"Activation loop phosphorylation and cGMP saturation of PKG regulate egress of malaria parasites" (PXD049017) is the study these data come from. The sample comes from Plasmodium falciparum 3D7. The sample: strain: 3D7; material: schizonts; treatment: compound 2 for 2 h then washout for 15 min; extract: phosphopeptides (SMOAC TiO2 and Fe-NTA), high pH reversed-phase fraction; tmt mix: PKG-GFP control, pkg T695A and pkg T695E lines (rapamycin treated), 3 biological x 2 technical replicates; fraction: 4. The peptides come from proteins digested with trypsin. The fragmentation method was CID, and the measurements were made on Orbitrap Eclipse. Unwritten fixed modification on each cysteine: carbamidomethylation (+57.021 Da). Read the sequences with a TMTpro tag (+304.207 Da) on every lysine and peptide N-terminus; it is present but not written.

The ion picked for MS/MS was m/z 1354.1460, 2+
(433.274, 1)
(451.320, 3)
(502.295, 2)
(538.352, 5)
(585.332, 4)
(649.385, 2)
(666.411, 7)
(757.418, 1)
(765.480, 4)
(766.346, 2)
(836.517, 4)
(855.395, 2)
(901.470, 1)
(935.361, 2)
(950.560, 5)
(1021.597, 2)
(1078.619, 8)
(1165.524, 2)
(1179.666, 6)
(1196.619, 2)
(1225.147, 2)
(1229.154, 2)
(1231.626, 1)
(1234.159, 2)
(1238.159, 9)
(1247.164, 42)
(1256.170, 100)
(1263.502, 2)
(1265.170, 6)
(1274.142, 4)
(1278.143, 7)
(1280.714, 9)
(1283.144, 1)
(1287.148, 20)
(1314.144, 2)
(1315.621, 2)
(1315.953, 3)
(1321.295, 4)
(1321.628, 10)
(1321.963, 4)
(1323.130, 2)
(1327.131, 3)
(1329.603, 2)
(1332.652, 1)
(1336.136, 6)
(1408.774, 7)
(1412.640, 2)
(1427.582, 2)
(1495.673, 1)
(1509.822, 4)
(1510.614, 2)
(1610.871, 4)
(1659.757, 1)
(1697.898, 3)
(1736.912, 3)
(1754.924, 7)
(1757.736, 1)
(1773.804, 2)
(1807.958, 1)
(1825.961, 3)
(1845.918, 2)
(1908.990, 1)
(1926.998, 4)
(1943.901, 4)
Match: GAS(ph)T(ph)TAGSTTGATTGANAVQSK (favoured, 80%); or GAS(ph)TT(ph)AGSTTGATTGANAVQSK (outside chance, 15%)
Measured neutral mass: 2706.277 Da
Peaks accounted for, taking the likeliest candidate: 433.274 (b(2)); 451.320 (y(1)); 502.295 (b(3)-H3PO4); 538.352 (y(2)); 649.385 (y(3)-NH3); 666.411 (y(3)); 765.480 (y(4)); 836.517 (y(5)); 855.395 (b(6)-H3PO4); 935.361 (b(6)-H2O); 950.560 (y(6)); 1021.597 (y(7)); 1078.619 (y(8)); 1179.666 (y(9)); 1280.714 (y(10)); 1329.603 (b(12)-H3PO4); 1408.774 (y(12)); 1427.582 (b(12)); 1509.822 (y(13)); 1510.614 (b(13)-H2O); 1610.871 (y(14)); 1659.757 (b(16)-H3PO4); 1697.898 (y(15)); 1736.912 (y(16)-H2O); 1754.924 (y(16)); 1757.736 (b(16)); 1773.804 (b(17)-H3PO4); 1807.958 (y(17)-H2O); 1825.961 (y(17)); 1908.990 (y(18)-H2O); 1926.998 (y(18)); 1943.901 (b(19)-H3PO4)